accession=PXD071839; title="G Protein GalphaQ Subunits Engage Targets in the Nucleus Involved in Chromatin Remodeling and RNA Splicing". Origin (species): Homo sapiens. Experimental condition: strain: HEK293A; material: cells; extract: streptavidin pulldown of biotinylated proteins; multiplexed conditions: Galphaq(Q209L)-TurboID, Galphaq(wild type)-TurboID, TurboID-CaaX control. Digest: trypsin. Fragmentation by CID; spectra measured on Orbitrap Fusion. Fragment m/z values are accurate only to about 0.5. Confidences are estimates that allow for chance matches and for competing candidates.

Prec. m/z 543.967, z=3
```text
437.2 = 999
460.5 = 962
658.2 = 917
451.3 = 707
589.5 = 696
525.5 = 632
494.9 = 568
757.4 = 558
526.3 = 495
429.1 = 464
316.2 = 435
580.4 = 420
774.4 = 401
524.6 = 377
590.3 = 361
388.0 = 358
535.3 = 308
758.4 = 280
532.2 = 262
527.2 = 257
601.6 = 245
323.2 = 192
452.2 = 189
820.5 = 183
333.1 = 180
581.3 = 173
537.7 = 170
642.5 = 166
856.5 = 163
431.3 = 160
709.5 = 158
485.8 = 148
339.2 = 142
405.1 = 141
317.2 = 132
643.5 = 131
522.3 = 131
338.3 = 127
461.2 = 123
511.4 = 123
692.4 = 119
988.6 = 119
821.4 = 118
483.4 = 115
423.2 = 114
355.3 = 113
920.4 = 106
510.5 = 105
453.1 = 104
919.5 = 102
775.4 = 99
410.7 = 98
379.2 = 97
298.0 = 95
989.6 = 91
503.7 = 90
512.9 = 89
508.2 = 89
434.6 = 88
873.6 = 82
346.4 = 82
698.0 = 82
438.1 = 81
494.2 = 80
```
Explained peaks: 451.3 y1 +K[TMTpro] | 405.1 y4++ +N[Deamidated]NQ | 461.2 y5++ +I | 580.4 b2 +[TMTpro]-M[Oxidation]Q | 709.5 b3 +E | 581.3 b2 13C
Likeliest peptide: [TMTpro]-M[Oxidation]QEIN[Deamidated]NQK[TMTpro]
Chance of being right: 25%
Competing matches: [TMTpro]-M[Oxidation]QEINN[Deamidated]QK[TMTpro] (confidence 25%); [TMTpro]-M[Oxidation]QEINNQ[Deamidated]K[TMTpro] (confidence 20%)
The site of the modification is ambiguous.